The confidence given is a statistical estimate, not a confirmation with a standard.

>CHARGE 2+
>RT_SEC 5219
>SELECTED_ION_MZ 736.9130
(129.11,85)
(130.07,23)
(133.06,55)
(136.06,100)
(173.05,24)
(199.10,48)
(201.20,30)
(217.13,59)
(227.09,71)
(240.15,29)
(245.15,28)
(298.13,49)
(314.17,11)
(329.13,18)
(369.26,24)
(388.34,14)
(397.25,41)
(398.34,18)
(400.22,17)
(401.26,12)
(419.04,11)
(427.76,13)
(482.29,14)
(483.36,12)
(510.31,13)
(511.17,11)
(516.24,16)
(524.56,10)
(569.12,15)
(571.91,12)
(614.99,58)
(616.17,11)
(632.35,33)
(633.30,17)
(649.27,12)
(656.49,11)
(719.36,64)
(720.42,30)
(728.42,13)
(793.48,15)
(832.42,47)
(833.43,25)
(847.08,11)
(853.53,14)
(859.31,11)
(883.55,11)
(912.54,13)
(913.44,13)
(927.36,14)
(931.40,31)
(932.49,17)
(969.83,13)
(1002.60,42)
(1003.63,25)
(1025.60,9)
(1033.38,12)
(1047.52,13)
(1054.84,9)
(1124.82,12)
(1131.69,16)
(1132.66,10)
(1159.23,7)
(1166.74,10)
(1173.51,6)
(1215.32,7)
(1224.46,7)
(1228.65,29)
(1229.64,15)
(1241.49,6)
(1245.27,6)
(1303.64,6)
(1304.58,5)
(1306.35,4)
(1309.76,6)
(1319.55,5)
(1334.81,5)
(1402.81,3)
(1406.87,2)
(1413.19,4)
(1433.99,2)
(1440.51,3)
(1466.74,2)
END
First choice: MLPEAVISPFAIGK, confident
Modifications: none | Chemical formula: C69H113N15O18S | Calculated monoisotopic mass: 1471.8109 Da | Error: +0.4 ppm | Intensity explained: 44% | Bond coverage: 8 of 13 | Order not fixed by the main ion series: M1-L2, P9-F10, A11-K14
Peak identities:
129.11: y1-H2O
217.13: a2
227.09: b2-H2O
245.15: b2
314.17: a3
388.34: y4
614.99: y12++
632.35: y6
633.30: y6 M+1
719.36: y7
720.42: y7 M+1
832.42: y8
833.43: y8 M+1
931.40: y9
932.49: y9 M+1
1002.60: y10
1003.63: y10 M+1
1131.69: y11
1132.66: y11 M+1
1228.65: y12
1229.64: y12 M+1

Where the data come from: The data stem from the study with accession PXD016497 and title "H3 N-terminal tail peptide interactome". The sample analysed here came from Xenopus laevis. Conditions of this sample: material: egg extract; extract: biotinylated H3.3 N-terminal tail peptide pull-down, streptavidin beads. The proteins underwent trypsin digestion. Precursors were fragmented using HCD; instrument: Orbitrap Fusion. Expect fragment mass errors of up to 0.5 m/z.